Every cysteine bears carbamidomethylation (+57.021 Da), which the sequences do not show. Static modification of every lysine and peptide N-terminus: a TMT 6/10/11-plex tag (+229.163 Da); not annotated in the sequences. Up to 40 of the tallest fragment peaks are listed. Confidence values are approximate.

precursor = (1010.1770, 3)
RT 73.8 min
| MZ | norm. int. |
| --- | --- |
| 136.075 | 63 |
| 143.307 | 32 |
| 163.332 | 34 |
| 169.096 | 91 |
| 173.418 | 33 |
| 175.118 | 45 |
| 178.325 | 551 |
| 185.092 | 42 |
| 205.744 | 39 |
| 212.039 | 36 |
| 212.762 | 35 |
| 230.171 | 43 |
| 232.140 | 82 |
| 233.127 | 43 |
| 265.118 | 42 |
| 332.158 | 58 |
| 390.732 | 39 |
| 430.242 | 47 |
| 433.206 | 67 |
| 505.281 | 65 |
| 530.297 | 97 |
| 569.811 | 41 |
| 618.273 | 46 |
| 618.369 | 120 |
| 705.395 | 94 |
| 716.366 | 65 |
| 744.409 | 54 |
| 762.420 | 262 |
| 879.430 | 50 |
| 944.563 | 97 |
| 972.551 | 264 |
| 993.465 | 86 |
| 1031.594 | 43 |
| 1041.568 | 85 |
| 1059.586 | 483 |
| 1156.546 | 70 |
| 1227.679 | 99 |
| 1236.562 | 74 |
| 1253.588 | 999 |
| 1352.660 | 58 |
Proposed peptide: TSSISGPLSPAYTGQVPYNYNQLEGR, probability 0.99
Modified residues: only the fixed ones
Error: -1.6 ppm
Backbone bonds with an ion: 15 of 25
From protein: Isoform 2 of Spectrin beta chain, non-erythrocytic 1 (SPTBN1, Q01082-3)
Taxon: Homo sapiens
Observed mass: 3027.509 Da
Order not shown by the fragments: T1-S3, P7-L8, P10-A11, Y12-Q15, N21-E24
Peak assignments: 136.075 (immonium Y); 169.096 (internal-PA); 175.118 (y(1)); 185.092 (internal-SP); 230.171 (cleaved tag); 232.140 (y(2)); 265.118 (internal-YT); 332.158 (internal-PAY); 433.206 (internal-PAYT); 505.281 (b(3)); 618.369 (b(4)); 705.395 (b(5)); 716.366 (y(6)); 744.409 (b(6)-H2O); 762.420 (b(6)); 879.430 (y(7)); 944.563 (a(8)); 972.551 (b(8)); 993.465 (y(8)); 1031.594 (a(9)); 1041.568 (b(9)-H2O); 1059.586 (b(9)); 1156.546 (y(9)); 1227.679 (b(11)); 1236.562 (y(10)-NH3); 1253.588 (y(10)); 1352.660 (y(11))

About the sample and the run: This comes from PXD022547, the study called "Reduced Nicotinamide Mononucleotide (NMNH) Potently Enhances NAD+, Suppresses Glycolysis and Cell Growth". Organism: Homo sapiens. The sample: material: cultured cells. Digestion protease: trypsin. Run on Orbitrap Fusion Lumos, fragmented with HCD.